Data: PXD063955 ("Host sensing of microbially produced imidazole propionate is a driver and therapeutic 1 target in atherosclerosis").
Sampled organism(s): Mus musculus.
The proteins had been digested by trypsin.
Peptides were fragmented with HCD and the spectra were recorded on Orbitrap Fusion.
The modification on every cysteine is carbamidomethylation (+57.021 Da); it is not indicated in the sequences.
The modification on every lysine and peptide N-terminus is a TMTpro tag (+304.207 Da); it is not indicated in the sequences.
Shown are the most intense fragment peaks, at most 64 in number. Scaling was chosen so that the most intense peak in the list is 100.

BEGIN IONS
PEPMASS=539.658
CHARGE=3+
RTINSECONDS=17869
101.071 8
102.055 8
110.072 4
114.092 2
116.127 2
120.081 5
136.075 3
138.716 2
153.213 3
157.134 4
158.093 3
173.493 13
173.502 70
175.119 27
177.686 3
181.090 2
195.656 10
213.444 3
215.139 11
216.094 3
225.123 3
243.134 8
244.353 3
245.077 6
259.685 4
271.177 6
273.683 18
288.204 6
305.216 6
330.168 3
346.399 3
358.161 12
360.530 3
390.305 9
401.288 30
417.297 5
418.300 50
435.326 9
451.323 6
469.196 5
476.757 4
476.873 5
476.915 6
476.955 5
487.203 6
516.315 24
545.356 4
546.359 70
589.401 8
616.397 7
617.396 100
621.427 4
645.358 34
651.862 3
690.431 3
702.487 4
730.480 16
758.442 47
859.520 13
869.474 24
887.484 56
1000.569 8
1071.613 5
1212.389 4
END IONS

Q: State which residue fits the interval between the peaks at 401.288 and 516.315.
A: The spacing of 115.027 matches aspartate (D), whose residue mass is 115.027.

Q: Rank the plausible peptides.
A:
1. IQAIELEDLLR [0.99]

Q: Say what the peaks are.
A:
| m/z | ion |
|---|---|
| 175.119 | y1 |
| 288.204 | y2 |
| 401.288 | y3 |
| 516.315 | y4 |
| 645.358 | y5 |
| 758.442 | y6 |
| 887.484 | y7 |
| 1000.569 | y8 |
| 1071.613 | y9 |
| 418.300 | b1 |
| 546.359 | b2 |
| 617.396 | b3 |
| 730.480 | b4 |
| 859.520 | b5 |
| 158.093 | y1-NH3 |
| 271.177 | y2-NH3 |
| 869.474 | y7-H2O |
| 390.305 | a1 |
| 589.401 | a3 |
| 702.487 | a4 |
| 215.139 | internal-IE-CO |
| 225.123 | internal-IE-H2O |
| 243.134 | internal-IE |
| 245.077 | internal-ED |
| 358.161 | internal-LED |
| 487.203 | internal-ELED |
| 101.071 | Q immonium |
| 102.055 | E immonium |
| 305.216 | intact tag |

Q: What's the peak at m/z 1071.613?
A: For m/z 1071.613, the assignment is y9: the last 9 residues (AIELEDLLR), charge 1+.